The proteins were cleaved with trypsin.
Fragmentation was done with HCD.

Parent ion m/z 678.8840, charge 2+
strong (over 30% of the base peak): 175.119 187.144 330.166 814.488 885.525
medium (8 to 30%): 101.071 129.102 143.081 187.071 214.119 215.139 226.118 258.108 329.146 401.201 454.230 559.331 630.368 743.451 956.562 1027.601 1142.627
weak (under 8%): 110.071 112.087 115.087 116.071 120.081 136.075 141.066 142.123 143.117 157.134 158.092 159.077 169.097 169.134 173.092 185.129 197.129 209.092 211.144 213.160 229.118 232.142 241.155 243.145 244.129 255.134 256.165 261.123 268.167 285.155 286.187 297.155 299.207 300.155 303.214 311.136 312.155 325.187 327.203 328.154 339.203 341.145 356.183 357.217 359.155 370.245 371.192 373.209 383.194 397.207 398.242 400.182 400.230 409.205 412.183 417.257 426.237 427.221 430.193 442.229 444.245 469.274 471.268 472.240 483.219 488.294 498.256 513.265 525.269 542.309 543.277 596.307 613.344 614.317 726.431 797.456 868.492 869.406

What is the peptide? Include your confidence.
TLDAAAALAAANKR
ID confidence: almost certain, 99%

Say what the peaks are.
{"112.087": "imm. R-NH3", "115.087": "internal AA-CO", "143.081": "internal AA", "157.134": "internal AL-CO", "158.092": "y1-NH3+", "159.077": "internal DA-CO", "175.119": "y1+", "185.129": "internal AL", "187.071": "internal DA", "187.144": "a2+", "197.129": "b2-H2O+", "214.119": "internal AAA", "215.139": "b2+", "229.118": "internal LD", "243.145": "internal NK", "256.165": "internal AAL", "258.108": "internal DAA", "285.155": "internal AAAA", "286.187": "y2-NH3+", "300.155": "internal LDA", "303.214": "y2+", "312.155": "b3-H2O+", "327.203": "internal AAAL", "329.146": "internal DAAA", "330.166": "b3+", "371.192": "internal LDAA", "373.209": "a4+", "383.194": "b4-H2O+", "400.230": "y3-NH3+", "401.201": "b4+", "417.257": "y3+", "444.245": "a5+", "454.230": "b5-H2O+", "471.268": "y4-NH3+", "472.240": "b5+", "488.294": "y4+", "525.269": "b6-H2O+", "542.309": "y5-NH3+", "543.277": "b6+", "559.331": "y5+", "596.307": "b7-H2O+", "613.344": "y6-NH3+", "614.317": "b7+", "630.368": "y6+", "726.431": "y7-NH3+", "743.451": "y7+", "797.456": "y8-NH3+", "814.488": "y8+", "868.492": "y9-NH3+", "885.525": "y9+", "956.562": "y10+", "1027.601": "y11+", "1142.627": "y12+"}

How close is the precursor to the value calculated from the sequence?
+1.0 ppm, based on a calculated m/z of 678.8833.

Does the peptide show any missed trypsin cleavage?
1 left uncut: after K13.